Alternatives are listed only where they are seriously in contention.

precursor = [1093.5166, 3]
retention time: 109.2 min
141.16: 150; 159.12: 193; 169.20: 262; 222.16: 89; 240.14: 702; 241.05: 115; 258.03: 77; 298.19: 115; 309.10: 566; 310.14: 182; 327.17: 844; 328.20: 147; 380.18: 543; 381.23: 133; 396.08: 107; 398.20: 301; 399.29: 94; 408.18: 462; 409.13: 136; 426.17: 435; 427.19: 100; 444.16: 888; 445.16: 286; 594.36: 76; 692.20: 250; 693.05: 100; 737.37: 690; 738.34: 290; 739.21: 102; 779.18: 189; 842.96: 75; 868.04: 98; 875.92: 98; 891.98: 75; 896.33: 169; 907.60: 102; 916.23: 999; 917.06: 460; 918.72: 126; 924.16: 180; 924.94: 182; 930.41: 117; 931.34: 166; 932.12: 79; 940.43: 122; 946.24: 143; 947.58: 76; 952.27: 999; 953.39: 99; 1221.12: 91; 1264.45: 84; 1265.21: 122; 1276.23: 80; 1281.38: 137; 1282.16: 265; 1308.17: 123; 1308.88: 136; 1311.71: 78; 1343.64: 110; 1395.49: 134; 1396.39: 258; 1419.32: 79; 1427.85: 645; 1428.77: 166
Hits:
1) (-17.03)-QQSVPAASSYDSPMPPSM(+15.99)EDRAPLPPVPAEK	tentative, 45%
2) (-17.03)-QQSVPAASSYDSPM(+15.99)PPSMEDRAPLPPVPAEK	tentative, 40%
The doubt is over which residue is modified.
Peak assignments, taking the likeliest candidate: y4+ 444.16, y7+ 737.37, y9+ 947.58, y16++ 875.92, y17++ 924.16, y23++ 1264.45, y23+++ 842.96, y27+++ 952.27, b2+ 240.14, b3+ 327.17, b4+ 426.17, b6+ 594.36, b18++ 931.34, y2-H2O+ 258.03, y9-NH3+ 930.41, b2-H2O+ 222.16, b3-H2O+ 309.10, b4-H2O+ 408.18, a4+ 398.20, b4-H2O+ M+1 409.13, b4+ M+1 427.19, y4+ M+1 445.16, y7+ M+1 738.34

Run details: Proteins were subjected to digestion with trypsin. The experiment used HCD for fragmentation. Fragment tolerance: 0.5 m/z.